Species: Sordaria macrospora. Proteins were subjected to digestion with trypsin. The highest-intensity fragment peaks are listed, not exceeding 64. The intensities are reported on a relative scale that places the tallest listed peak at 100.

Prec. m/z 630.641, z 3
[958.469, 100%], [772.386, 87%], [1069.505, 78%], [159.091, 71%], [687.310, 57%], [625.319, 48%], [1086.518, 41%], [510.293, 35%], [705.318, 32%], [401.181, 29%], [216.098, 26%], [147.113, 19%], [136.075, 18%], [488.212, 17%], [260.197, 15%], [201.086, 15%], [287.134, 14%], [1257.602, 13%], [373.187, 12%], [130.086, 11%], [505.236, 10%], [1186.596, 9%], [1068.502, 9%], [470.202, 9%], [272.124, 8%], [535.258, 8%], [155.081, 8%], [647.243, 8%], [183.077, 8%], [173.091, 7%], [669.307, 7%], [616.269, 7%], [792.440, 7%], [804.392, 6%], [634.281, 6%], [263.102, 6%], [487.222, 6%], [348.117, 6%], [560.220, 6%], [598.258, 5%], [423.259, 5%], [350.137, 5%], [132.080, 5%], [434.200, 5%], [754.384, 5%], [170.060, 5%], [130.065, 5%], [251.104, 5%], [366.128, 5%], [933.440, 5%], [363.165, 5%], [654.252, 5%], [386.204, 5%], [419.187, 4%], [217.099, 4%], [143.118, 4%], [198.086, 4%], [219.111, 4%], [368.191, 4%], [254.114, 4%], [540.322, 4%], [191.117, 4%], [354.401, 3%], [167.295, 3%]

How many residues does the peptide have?
Length: 16 residues.

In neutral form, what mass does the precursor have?
Take the m/z, subtract 1.00728, multiply what remains by 3, and you get 1888.901 Da.

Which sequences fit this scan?
* EAAFSQAVQWFDSYLK - 0.99

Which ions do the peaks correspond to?
147.11 → y1
260.20 → y2
423.26 → y3
510.29 → y4
625.32 → y5
772.39 → y6
958.47 → y7
1086.52 → y8
201.09 → b2
272.12 → b3
419.19 → b4
634.28 → b6
705.32 → b7
804.39 → b8
130.09 → y1-NH3
754.38 → y6-H2O
1068.50 → y8-H2O
1069.51 → y8-NH3
535.26 → y8-NH3++
183.08 → b2-H2O
254.11 → b3-H2O
401.18 → b4-H2O
488.21 → b5-H2O
616.27 → b6-H2O
687.31 → b7-H2O
173.09 → a2
191.12 → internal AF-CO
198.09 → internal SQ-H2O
216.10 → internal SQ
219.11 → internal AF
251.10 → internal SY
263.10 → internal FD
287.13 → internal SQA
348.12 → internal DSY-H2O
350.14 → internal FDS
363.17 → internal FSQ
366.13 → internal DSY
386.20 → internal SQAV
434.20 → internal AFSQ
136.08 → immonium Y
159.09 → immonium W

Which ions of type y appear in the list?
y1, y2, y3, y4, y5, y6, y7 and y8.

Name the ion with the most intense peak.
The peak at m/z 958.469 comes from y7, that is, the last 7 residues (WFDSYLK), charge 1+.